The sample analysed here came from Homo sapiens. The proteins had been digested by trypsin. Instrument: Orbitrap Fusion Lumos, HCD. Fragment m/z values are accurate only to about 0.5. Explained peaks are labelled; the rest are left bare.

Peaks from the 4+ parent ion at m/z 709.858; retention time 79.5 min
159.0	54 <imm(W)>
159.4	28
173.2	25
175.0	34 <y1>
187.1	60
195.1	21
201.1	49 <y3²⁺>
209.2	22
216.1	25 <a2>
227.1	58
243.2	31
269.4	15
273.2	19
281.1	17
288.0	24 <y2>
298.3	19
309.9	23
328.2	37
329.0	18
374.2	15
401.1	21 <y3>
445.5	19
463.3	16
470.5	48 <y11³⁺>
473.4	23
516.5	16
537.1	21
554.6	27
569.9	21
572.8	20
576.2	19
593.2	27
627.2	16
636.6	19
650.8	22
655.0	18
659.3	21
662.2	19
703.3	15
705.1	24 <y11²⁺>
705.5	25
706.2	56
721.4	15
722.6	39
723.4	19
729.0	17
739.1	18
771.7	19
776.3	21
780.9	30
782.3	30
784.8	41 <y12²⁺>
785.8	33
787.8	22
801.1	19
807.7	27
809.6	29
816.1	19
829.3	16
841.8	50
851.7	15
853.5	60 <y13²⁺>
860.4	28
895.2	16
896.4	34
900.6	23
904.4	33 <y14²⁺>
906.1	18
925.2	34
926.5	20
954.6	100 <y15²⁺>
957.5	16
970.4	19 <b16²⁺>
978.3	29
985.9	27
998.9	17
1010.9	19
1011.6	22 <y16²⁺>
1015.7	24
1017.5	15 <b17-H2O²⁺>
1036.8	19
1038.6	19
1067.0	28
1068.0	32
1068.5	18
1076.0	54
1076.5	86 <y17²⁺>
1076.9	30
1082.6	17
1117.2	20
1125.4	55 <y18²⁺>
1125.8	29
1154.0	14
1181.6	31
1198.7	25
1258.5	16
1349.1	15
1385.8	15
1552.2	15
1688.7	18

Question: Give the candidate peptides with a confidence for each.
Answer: {"WGTIEVENTTHC(cam)EFAYLRDLLIR": 0.99}

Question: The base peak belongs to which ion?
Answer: The peak at m/z 954.6 belongs to y15²⁺, i.e. the last 15 residues (TTHCEFAYLRDLLIR), charge 2+.